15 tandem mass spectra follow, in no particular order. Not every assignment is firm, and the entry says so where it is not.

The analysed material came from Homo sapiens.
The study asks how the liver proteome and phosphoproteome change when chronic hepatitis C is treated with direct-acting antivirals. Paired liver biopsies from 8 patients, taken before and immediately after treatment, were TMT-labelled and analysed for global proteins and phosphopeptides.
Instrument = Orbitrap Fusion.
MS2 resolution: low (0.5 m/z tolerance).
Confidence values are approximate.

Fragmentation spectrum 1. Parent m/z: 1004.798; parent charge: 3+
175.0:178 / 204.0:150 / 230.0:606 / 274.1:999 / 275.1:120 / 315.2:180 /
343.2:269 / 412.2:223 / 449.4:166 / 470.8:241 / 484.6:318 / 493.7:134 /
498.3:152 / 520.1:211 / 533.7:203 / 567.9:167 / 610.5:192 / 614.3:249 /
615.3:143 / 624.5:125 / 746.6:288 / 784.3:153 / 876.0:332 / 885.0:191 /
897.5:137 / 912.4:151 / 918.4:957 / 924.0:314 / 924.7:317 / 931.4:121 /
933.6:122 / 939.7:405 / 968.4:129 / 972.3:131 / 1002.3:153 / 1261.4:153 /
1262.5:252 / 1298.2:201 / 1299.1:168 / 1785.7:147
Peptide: [+229.1629]-LS[+79.9663]QK[+229.1629]APSLEDGSDAFM[+15.9949]S[+79.9663]PQDVR (confidence 0.98)
Share of listed intensity explained: 38% | Bonds covered: 6 of 21
Peaks accounted for: y1 = 175.0, y2 = 274.1, a1 = 315.2, b1 = 343.2, b2-98 = 412.2, b4-98(2+) = 449.4, b5-98(2+) = 484.6, b4(2+) = 498.3, b5(2+) or b6-98(2+) = 533.7, y5 = 614.3, b11-98(2+) = 784.3, b13-98(2+) = 885.0, b4-98 = 897.5, precursor-98(3+) = 972.3, y10 = 1261.4

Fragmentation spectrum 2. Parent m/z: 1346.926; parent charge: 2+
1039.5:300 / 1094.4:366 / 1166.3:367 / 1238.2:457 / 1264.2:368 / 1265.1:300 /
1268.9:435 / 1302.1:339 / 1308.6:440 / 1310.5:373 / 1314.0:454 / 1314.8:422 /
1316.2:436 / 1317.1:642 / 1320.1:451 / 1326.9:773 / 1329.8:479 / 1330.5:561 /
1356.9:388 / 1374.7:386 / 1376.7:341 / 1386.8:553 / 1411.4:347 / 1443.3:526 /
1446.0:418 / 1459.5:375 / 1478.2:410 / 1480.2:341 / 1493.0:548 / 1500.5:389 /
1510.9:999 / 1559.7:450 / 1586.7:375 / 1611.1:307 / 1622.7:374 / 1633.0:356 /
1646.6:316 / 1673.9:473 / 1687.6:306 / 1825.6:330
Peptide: none found

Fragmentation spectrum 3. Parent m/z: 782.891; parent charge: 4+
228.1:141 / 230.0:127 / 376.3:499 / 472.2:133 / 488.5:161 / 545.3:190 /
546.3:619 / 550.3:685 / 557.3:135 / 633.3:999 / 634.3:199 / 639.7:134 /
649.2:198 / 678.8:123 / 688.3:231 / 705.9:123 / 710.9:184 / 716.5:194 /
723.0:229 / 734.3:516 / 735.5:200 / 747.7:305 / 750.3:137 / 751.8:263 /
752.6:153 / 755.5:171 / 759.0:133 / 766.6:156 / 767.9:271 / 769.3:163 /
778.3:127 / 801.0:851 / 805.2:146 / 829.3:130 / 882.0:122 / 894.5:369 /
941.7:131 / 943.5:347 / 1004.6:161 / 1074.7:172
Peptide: unidentified

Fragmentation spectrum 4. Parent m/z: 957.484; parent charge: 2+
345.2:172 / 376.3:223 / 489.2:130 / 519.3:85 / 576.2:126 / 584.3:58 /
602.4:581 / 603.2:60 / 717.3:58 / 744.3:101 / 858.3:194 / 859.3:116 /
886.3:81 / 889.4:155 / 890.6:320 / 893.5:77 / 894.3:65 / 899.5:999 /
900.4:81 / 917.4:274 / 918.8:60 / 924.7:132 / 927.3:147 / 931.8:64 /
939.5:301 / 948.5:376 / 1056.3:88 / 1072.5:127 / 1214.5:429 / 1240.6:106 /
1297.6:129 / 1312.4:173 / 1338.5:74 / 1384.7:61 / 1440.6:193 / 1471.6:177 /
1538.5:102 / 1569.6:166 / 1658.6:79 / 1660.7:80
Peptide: [+229.1629]-DSSGPANS[+79.9663]TADLLK[+229.1629] (confidence 0.95)
Share of listed intensity explained: 62% | Bonds covered: 10 of 13
Peaks accounted for: b1 = 345.2, y1 = 376.3, y2 = 489.2, b3 = 519.3, b4 = 576.2, y3-18 = 584.3, y3 = 602.4, y4 = 717.3, b6 = 744.3, b7 = 858.3, b7 M+1 = 859.3, y6 = 889.4, b8-98 = 927.3, precursor-18(2+) = 948.5, y7 = 1056.3, y8-98 = 1072.5, b11-98 = 1214.5, y10-98 = 1240.6, y11-98 = 1297.6, b11 = 1312.4, y10 = 1338.5, y12-98 = 1384.7, b13-98 = 1440.6, y13-98 = 1471.6, b13 = 1538.5, y13 = 1569.6

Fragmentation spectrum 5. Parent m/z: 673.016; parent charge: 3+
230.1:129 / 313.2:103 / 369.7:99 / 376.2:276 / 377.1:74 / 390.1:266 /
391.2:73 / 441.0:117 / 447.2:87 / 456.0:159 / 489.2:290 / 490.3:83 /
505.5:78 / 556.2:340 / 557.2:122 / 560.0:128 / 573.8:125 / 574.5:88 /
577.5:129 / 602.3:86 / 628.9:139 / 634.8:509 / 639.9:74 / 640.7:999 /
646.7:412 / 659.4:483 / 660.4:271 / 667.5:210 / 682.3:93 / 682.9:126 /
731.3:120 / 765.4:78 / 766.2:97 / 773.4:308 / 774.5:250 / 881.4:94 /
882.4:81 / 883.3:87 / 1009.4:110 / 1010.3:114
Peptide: [+229.1629]-C[+57.0215]PS[+79.9663]PINEHNGLIK[+229.1629] (confidence 0.99)
Share of listed intensity explained: 61% | Bonds covered: 9 of 12
Peaks accounted for: y1 = 376.2, y1 M+1 = 377.1, b1 = 390.1, b1 M+1 = 391.2, b6-98(2+) = 441.0, y6(2+) = 456.0, y2 = 489.2, y2 M+1 = 490.3, b3-98 = 556.2, b3-98 M+1 = 557.2, b8-98(2+) = 573.8, y8(2+) = 577.5, y3 = 602.3, precursor-98(3+) = 640.7, y4 = 659.4, y4 M+1 = 660.4, y10(2+) = 682.9, y12-98(2+) = 765.4, y11(2+) or b5-98 = 766.2, y5 = 773.4, b7-98 = 1009.4

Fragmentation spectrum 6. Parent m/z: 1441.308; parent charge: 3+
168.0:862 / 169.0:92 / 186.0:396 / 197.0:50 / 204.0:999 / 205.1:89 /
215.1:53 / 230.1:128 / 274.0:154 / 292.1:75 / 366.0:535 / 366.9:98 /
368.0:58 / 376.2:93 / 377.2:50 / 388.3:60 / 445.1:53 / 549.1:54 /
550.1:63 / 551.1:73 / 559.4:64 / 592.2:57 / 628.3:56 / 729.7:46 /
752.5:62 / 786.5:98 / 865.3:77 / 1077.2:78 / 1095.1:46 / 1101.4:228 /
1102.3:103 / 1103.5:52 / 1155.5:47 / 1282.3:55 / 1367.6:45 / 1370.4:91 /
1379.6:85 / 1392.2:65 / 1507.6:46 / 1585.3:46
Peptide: none found

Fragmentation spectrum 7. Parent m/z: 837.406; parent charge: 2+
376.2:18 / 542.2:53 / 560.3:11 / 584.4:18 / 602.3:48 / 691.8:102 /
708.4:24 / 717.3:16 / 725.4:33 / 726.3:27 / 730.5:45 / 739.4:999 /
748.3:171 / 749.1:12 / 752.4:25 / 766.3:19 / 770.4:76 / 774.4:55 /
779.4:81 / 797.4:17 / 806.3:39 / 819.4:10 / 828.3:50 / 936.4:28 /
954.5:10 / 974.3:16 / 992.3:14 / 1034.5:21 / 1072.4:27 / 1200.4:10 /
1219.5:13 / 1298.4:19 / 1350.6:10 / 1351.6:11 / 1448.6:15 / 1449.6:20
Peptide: not identified

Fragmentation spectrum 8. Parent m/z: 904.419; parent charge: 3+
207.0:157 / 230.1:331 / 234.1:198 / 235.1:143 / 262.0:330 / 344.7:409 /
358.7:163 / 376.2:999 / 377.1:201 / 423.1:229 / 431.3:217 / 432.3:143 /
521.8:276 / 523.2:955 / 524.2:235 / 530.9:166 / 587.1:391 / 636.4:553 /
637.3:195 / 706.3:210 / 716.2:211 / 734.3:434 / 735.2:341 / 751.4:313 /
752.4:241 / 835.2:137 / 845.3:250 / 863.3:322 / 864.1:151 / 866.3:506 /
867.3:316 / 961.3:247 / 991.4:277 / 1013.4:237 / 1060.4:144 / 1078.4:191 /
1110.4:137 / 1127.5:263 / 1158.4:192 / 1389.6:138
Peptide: [+229.1629]-GSGSS[+79.9663]FEQSFNFNFDDLFK[+229.1629] (confidence 0.55); [+229.1629]-GSGS[+79.9663]SFEQSFNFNFDDLFK[+229.1629] (confidence 0.40)
Peaks accounted for, taking the likeliest candidate: y2(2+) = 262.0, y1 = 376.2, y1 M+1 = 377.1, y2 = 523.2, y2 M+1 = 524.2, b5-98 = 587.1, y3 = 636.4, y3 M+1 = 637.3, b6-98 or y4-17 = 734.3, y4 = 751.4, b7-98 = 863.3, b7-98 M+1 = 864.1, y5 = 866.3, y5 M+1 = 867.3, b7 = 961.3, b8-98 = 991.4, y6 = 1013.4, b9-98 = 1078.4, y7-17 = 1110.4, y7 = 1127.5, b9-18 = 1158.4

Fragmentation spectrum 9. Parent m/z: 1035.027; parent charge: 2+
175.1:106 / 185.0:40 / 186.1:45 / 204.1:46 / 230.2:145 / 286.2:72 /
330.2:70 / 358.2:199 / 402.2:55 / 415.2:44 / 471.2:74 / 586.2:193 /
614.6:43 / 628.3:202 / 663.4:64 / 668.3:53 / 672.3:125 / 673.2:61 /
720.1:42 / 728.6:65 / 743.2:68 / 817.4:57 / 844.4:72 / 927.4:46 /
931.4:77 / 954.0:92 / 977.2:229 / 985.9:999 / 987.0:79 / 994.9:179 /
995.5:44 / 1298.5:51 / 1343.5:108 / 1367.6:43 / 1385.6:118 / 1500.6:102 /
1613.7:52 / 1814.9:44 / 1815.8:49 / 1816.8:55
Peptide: [+229.1629]-QIDSGSNLT[+79.9663]TDLIVQR (confidence 0.80); [+229.1629]-QIDSGSNLTT[+79.9663]DLIVQR (confidence 0.15)
Peaks accounted for, taking the likeliest candidate: y1 = 175.1, y2-17 = 286.2, a1 = 330.2, b1 = 358.2, y3 = 402.2, b2 = 471.2, b3 = 586.2, y5 = 628.3, y6 = 743.2, b6 = 817.4, y7 = 844.4, y8-98 = 927.4, b7 = 931.4, precursor-98(2+) = 985.9, b11-98 = 1343.5, y13-98 = 1385.6, y14-98 = 1500.6, y15-98 = 1613.7

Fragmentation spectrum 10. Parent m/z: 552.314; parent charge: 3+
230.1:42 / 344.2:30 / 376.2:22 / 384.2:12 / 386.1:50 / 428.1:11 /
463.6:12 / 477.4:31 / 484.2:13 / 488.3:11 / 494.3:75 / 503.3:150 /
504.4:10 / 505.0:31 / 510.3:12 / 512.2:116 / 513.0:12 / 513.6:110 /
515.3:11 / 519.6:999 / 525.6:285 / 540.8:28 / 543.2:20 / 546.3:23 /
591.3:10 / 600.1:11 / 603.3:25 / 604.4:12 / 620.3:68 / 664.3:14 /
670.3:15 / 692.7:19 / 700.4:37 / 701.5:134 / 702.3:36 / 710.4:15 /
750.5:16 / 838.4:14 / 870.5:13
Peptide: [+229.1629]-TISRPAVGS[+79.9663]TK[+229.1629] (confidence 0.85); [+229.1629]-TISRPAVGST[+79.9663]K[+229.1629] (confidence 0.10)
Share of listed intensity explained: 60% | Bonds covered: 3 of 10
Peaks accounted for, taking the likeliest candidate: y1 = 376.2, y2 = 477.4, a3 = 503.3, b3-18 or y8-98(2+) = 513.6, precursor-98(3+) = 519.6, b9-98(2+) = 540.8, y3-98 = 546.3, y4-98 = 603.3, y4-98 M+1 = 604.4, y4 = 701.5

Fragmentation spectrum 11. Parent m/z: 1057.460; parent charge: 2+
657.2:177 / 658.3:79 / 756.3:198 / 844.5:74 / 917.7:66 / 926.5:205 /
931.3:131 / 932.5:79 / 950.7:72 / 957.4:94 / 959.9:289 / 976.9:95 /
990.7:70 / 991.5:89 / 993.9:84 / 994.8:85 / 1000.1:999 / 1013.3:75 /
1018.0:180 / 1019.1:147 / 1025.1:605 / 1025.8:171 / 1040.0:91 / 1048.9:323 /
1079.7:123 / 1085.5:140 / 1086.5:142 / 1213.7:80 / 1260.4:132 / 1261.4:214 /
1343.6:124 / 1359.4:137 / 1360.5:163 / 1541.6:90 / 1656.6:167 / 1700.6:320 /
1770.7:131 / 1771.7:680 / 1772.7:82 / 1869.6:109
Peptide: unassigned

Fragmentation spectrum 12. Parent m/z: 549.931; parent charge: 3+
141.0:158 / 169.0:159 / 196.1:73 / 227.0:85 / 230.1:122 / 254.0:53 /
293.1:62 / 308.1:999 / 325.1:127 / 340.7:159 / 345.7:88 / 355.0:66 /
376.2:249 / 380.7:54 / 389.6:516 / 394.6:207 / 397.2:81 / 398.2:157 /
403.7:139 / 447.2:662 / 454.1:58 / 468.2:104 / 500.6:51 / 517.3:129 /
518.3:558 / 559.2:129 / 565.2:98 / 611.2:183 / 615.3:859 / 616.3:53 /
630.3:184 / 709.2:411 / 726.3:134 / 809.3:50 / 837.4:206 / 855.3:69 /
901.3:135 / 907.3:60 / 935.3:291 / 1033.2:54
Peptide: [+229.1629]-S[+79.9663]VSGS[+79.9663]PEPAAK[+229.1629] (confidence 0.55); [+229.1629]-S[+79.9663]VS[+79.9663]GSPEPAAK[+229.1629] (confidence 0.40)
Peaks accounted for, taking the likeliest candidate: y4(2+) = 308.1, b5-98(2+) = 355.0, y1 = 376.2, b1 = 397.2, b2-98 = 398.2, b6-98(2+) = 403.7, y2 = 447.2, b7-98(2+) or a2 = 468.2, y3 = 518.3, b3-18 = 565.2, y4 = 615.3, y4 M+1 = 616.3, b5-98 = 709.2, b7-98 = 935.3, b7 = 1033.2

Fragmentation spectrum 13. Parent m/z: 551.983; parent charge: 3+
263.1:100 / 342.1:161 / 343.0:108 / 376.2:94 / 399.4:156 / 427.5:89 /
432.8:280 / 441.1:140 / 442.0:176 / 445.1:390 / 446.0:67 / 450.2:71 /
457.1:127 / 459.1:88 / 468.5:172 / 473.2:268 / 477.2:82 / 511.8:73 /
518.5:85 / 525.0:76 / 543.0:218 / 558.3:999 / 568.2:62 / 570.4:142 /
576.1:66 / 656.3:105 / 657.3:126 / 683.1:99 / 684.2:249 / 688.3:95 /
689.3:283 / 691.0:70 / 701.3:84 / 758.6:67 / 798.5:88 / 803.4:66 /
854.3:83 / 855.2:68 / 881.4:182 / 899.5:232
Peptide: [+229.1629]-LNLNNTVLS[+79.9663]K[+229.1629] (confidence 0.99)
Share of listed intensity explained: 50% | Bonds covered: 6 of 9
Peaks accounted for: y1 = 376.2, y2-98 = 445.1, y2-98 M+1 = 446.0, b6(2+) = 450.2, b2 = 457.1, y2 or y7(2+) = 543.0, y3-98 = 558.3, b3 = 570.4, y3 or y9(2+) = 656.3, y4-98 = 657.3, b4 = 684.2, b5 = 798.5, b6-18 = 881.4, b6 = 899.5

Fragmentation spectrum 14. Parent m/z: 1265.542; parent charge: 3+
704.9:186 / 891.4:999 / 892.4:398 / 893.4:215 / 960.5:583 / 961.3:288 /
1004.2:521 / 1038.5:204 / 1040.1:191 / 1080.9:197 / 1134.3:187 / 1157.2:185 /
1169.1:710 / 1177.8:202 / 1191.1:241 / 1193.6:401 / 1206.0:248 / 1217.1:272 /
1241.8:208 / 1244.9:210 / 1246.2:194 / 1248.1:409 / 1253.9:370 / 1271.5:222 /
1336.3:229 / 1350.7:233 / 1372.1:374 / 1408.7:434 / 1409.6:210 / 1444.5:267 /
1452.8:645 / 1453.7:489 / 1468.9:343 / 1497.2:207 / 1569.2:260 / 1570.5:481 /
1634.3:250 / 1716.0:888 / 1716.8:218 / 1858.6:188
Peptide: no reliable match

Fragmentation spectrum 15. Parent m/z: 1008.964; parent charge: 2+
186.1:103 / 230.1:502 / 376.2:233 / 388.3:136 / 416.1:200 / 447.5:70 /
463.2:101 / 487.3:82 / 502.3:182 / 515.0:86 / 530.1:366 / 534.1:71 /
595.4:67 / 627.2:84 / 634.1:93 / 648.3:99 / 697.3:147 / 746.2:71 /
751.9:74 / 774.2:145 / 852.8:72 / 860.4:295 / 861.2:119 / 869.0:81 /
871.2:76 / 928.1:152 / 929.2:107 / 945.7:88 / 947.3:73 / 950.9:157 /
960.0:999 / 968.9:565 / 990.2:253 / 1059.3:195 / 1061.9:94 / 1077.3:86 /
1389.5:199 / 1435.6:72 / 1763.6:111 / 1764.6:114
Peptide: [+229.1629]-GENPFTDS[+79.9663]PEEEK[+229.1629] (confidence 0.95)
Share of listed intensity explained: 52% | Bonds covered: 8 of 12
Peaks accounted for: y1 = 376.2, a2 = 388.3, b2 = 416.1, y2-18 = 487.3, a3 = 502.3, b3 = 530.1, b4 = 627.2, y3 = 634.1, b5 = 774.2, y5 = 860.4, y5 M+1 = 861.2, precursor-98(2+) = 960.0, b7 = 990.2, b8-98 = 1059.3, y10-98 = 1389.5